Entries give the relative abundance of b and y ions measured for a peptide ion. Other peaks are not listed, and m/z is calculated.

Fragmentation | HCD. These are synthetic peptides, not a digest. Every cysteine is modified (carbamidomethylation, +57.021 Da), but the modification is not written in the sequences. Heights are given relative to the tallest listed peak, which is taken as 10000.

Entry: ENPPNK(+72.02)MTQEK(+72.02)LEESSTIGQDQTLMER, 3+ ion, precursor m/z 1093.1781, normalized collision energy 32
[175.119,3977] "y1+"
[244.093,1470] "b2+"
[304.162,1343] "y2+"
[435.202,4016] "y3+"
[442.203,380] "b7++"
[548.286,2432] "y4+"
[552.241,150] "b5+"
[595.795,457] "y10++"
[649.334,1674] "y5+"
[721.335,2559] "b11++"
[752.357,1444] "b6+"
[777.392,853] "y6+"
[777.877,321] "b12++"
[842.398,711] "b13++"
[883.398,742] "b7+"
[892.419,1039] "y7+"
[918.936,5449] "y16++"
[984.445,265] "b8+"
[1018.994,230] "y17++"
[1020.478,1393] "y8+"
[1077.499,10000] "y9+"
[1083.515,1360] "y18++"
[1129.528,518] "b19++"
[1147.544,270] "y19++"
[1190.583,5098] "y10+"
[1198.068,1304] "y20++"
[1241.547,1842] "b10+"
[1291.631,226] "y11+"
[1365.624,87] "b23++"
[1378.663,1338] "y12+"
[1441.663,776] "b11+"
[1465.695,552] "y13+"
[1594.738,521] "y14+"
[1812.832,211] "b14+"
[1836.864,5571] "y16+"

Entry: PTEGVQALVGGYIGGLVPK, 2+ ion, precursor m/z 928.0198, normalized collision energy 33
[147.113,2465] "y1+"
[199.108,3186] "b2+"
[244.166,10000] "y2+"
[328.150,1378] "b3+"
[343.234,1217] "y3+"
[385.172,3052] "b4+"
[484.240,2216] "b5+"
[570.361,1170] "y6+"
[612.299,1254] "b6+"
[683.336,2386] "b7+"
[796.420,1639] "b8+"
[895.488,630] "b9+"
[960.551,1672] "y10+"
[1059.620,1631] "y11+"

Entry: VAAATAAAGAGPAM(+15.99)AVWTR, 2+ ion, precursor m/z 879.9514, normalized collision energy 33
[171.113,1908] "b2+"
[175.119,3127] "y1+"
[242.150,5352] "b3+"
[276.167,1080] "y2+"
[313.187,1946] "b4+"
[414.235,1523] "b5+"
[462.246,3035] "y3+"
[485.272,2101] "b6+"
[556.309,1873] "b7+"
[561.314,772] "y4+"
[947.477,2927] "y8+"
[1004.498,7173] "y9+"
[1075.535,2524] "y10+"
[1132.557,10000] "y11+"
[1203.594,7251] "y12+"
[1274.631,4980] "y13+"
[1345.668,2698] "y14+"
[1446.716,1750] "y15+"

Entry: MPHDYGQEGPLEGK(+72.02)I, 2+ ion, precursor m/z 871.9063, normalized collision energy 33
[332.218,10000] "y2+"
[389.239,3477] "y3+"
[481.186,2045] "b4+"
[508.201,1613] "b9++"
[644.250,2847] "b5+"
[701.271,2029] "b6+"
[728.419,2379] "y6+"
[829.330,3330] "b7+"
[958.372,8745] "b8+"
[1015.394,8618] "b9+"
[1225.531,5977] "b11+"
[1354.573,6743] "b12+"
[1411.595,5371] "b13+"

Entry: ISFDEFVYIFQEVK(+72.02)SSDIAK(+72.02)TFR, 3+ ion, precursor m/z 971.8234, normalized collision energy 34
[175.119,3972] "y1+"
[201.123,3870] "b2+"
[322.187,1124] "y2+"
[348.192,355] "b3+"
[423.235,2144] "y3+"
[463.219,1318] "b4+"
[592.261,862] "b5+"
[623.351,1785] "y4+"
[694.388,3794] "y5+"
[739.330,1349] "b6+"
[1009.531,3894] "y8+"
[1096.563,10000] "y9+"
[1296.679,7090] "y10+"

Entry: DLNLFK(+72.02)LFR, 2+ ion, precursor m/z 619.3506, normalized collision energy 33
[175.119,2793] "y1+"
[229.118,3215] "b2+"
[322.187,1570] "y2+"
[343.161,3020] "b3+"
[435.271,1951] "y3+"
[456.245,581] "b4+"
[635.388,4329] "y4+"
[782.456,10000] "y5+"
[895.540,4546] "y6+"
[1009.583,5781] "y7+"